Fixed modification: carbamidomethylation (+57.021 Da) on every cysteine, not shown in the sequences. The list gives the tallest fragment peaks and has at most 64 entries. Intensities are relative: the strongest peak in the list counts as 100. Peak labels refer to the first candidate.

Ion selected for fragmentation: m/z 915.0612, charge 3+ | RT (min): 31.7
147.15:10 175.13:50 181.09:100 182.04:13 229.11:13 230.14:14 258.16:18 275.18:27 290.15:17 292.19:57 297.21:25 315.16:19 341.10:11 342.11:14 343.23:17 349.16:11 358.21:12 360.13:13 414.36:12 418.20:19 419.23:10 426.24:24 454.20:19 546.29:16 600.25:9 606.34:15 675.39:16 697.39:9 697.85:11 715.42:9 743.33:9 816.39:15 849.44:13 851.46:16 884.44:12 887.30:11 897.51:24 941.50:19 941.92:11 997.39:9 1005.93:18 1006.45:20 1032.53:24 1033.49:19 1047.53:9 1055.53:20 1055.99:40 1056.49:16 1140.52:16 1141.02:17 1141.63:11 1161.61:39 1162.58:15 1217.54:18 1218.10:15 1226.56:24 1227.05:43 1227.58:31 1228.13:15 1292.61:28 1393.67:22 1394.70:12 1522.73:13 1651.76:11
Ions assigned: 292.19 -> b2, 175.13 -> y1, 1161.61 -> y9, 1227.58 -> b21^2, 1292.61 -> y10, 275.18 -> b2-NH3, 1032.53 -> y8, 1226.56 -> y21^2, 1393.67 -> y11, 1055.53 -> y17^2, 1033.49 -> y8+i, 418.20 -> y3, 941.50 -> y15^2, 1217.54 -> y21-H2O^2, 1005.93 -> y16^2, 290.15 -> y2, 546.29 -> y4, 675.39 -> y5, 1140.52 -> y19^2, 606.34 -> a6, 1162.58 -> y9+i, 1522.73 -> y12, 1394.70 -> y11+i, 349.16 -> b3, 1651.76 -> y13, 715.42 -> b7-H2O, 697.39 -> y11^2
Rank 1: YQGDGIVEDDEETMENNEEKKDR (99%)
Modified residues: none
Formula: C110H171N31O49S
Observed mass: 2742.162 Da

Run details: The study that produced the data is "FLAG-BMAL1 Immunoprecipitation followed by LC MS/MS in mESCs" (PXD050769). Organism(s): Mus musculus. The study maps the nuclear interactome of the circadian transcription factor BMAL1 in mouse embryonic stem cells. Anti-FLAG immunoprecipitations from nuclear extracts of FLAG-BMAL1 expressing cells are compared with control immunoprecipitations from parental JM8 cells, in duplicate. Conditions of this sample: strain: embryonic stem cells; material: nuclear extract; genotype: FLAG-BMAL1 expressing; treatment: anti-FLAG immunoprecipitation; extract: anti-FLAG pull-down, on-bead tryptic digest. Cleavage enzyme: trypsin. MS instrument: LTQ Orbitrap | fragmentation: HCD. Fragment m/z values are accurate only to about 0.5.